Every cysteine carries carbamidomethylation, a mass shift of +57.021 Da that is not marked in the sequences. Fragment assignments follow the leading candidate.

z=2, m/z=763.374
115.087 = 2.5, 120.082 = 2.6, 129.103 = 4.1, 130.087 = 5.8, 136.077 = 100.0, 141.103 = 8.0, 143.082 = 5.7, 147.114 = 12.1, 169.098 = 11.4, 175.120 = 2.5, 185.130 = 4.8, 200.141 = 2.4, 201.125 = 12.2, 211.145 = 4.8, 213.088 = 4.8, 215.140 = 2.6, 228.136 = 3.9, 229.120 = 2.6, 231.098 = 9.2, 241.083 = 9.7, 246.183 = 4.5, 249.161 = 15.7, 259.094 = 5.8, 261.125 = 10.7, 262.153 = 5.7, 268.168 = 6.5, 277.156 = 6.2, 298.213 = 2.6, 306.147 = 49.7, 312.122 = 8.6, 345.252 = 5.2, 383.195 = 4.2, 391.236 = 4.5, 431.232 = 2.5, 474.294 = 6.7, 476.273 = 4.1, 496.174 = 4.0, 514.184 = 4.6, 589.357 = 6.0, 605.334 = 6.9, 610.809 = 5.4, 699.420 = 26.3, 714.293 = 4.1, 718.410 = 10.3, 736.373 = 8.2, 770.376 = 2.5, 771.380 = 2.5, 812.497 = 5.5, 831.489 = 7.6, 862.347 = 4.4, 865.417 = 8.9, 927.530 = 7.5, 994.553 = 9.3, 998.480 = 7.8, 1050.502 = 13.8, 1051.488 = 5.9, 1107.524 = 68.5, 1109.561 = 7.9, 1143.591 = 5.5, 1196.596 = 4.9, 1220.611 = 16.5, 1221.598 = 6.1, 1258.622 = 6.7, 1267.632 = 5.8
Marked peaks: y1 = 147.11; y2 = 246.18; y3 = 345.25; y4 = 474.29; y5 = 605.33; y6 = 736.37; y7 = 865.42; y9 = 1050.50; y10 = 1107.52; y11 = 1220.61; y11 2+ = 610.81; b2 = 143.08; b3 = 306.15; y1-H2O = 129.10; y1-NH3 = 130.09; a2 = 115.09; int(EV-CO) = 201.13; int(LGG) = 228.14; int(EV) = 229.12; int(YL-CO) = 249.16; int(YL) = 277.16; imm Y = 136.08
Candidate sequences:
1) AAYLGGQEMMEVVK: fairly confident
Modified residues: none | Molecular formula: C66H108N16O21S2 | Monoisotopic mass: 1524.7316 Da | Share of listed intensity explained: 58% | Bonds covered: 11 of 13 | Taxon: Homo sapiens

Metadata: Species sampled: Homo sapiens. Tandem mass spectra were obtained by HCD.